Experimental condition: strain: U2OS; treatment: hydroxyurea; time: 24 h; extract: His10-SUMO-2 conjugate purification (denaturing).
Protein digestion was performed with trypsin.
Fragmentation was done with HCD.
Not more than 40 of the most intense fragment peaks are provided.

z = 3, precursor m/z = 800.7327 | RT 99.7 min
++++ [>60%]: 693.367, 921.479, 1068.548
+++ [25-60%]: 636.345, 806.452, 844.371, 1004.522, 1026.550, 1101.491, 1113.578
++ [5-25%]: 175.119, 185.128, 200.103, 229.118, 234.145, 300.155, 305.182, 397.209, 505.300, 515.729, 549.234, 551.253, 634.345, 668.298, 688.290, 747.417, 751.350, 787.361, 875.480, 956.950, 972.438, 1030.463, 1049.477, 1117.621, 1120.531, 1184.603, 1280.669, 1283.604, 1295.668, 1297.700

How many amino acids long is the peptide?
Peptide length = 22 residues.

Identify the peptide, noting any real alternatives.
VEAIQSGSNYAYLEQLESLSAK 90%

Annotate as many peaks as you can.
y3: 305.182
y5: 505.300
y6: 634.345
y7: 747.417
y8: 875.480
y9: 1004.522
y10: 1117.621
y11: 1280.669
b2: 229.118
b3: 300.155
b10: 1049.477
b11: 1120.531
b12: 1283.604

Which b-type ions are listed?
b2, b3, b10, b11 and b12.